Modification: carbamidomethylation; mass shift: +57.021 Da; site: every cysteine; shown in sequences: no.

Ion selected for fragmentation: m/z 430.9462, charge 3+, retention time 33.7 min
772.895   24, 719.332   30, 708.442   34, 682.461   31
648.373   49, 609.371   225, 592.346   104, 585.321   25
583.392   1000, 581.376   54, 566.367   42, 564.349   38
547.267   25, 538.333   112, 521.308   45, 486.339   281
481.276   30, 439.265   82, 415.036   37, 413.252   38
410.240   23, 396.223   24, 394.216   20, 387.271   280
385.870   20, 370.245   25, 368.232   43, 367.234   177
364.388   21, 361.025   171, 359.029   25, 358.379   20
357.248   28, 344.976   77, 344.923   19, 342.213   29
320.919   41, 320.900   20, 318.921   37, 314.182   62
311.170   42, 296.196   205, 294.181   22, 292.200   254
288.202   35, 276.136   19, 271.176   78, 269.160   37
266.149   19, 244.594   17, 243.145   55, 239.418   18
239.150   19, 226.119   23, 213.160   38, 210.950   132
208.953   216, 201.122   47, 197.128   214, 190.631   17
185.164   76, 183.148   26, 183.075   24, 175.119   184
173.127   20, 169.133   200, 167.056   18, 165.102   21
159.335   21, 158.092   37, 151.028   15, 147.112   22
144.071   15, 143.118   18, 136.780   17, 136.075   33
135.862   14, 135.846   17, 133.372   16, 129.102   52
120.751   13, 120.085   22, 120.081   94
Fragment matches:
175.119 y1
288.202 y2
387.271 y3
486.339 y4
583.392 y5
292.200 y5++
682.461 y6
243.145 b2
439.265 b4
538.333 b5
609.371 b6
708.442 b7
158.092 y1-NH3
271.176 y2-NH3
370.245 y3-NH3
566.367 y5-NH3
226.119 b2-NH3
521.308 b5-NH3
592.346 b6-NH3
581.376 a6
169.133 internal PV-CO
185.164 internal VL-CO
197.128 internal PV
213.160 internal VL
296.196 internal PVV
311.170 internal NPV
367.234 internal PVVA
410.240 internal NPVV
Possible peptides: {"KNPVVAVPVVLR": "99%"}
Modifications: none
Error: -1.2 ppm
Intensity explained: 66%
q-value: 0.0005
Neutral mass: 1289.817 Da
Residues the ladder does not order: K1-N2, P3-V4

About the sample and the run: Peptides were generated by digestion with trypsin. MS used: Orbitrap Fusion.